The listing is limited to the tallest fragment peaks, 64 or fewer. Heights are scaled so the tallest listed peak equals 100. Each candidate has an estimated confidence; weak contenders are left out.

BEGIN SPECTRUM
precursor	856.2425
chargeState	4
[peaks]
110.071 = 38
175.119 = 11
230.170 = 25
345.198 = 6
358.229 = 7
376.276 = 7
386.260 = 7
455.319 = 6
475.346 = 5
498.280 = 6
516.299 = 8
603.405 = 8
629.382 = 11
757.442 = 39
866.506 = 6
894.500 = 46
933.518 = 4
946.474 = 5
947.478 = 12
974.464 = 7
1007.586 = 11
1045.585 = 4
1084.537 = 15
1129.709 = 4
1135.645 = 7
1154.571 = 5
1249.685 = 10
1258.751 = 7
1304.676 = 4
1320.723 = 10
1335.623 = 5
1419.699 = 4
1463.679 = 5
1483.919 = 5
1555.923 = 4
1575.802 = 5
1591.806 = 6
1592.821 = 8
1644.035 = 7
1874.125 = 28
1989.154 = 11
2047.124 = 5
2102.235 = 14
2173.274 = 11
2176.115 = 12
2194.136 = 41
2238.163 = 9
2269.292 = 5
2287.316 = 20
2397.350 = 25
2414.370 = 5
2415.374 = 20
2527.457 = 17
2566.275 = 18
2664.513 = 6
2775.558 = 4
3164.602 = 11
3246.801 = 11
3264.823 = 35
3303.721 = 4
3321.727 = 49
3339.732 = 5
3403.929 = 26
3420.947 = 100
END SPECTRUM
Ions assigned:
y1: 175.119
y10: 1644.035
y12: 1874.125
y13: 1989.154
y14: 2102.235
y15: 2173.274
y16: 2287.316
y17: 2415.374
b1: 358.229
b3: 516.299
b4: 629.382
b5: 757.442
b6: 894.500
b7: 1007.586
b8: 1135.645
b9: 1249.685
b10: 1320.723
y16-H2O: 2269.292
y17-H2O: 2397.350
y20-H2O: 2775.558
a6: 866.506
imm H: 110.071
cleaved tag: 230.170
Possible identities:
1) [+229.1629]-QASIQHIQNAIDTEK[+229.1629]SQQALVQK[+229.1629]R, secure
Modifications: a TMT 6/10/11-plex tag on the N-terminus, a TMT 6/10/11-plex tag on K15 and a TMT 6/10/11-plex tag on K23 | Precursor error: -0.0 ppm | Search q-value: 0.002 | Residues whose order the peaks leave open: A2-S3, T13-E14, K15-K23

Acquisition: The sample is from Homo sapiens. Experimental condition: material: esophageal biopsy; multiplexed: Barrett's esophagus, paired adjacent normal and non-Barrett's control biopsies. Proteins were subjected to digestion with trypsin. The spectra were recorded on Q Exactive HF-X. Fragment m/z values are singly charged equivalents where a charge could be assigned, and as recorded otherwise.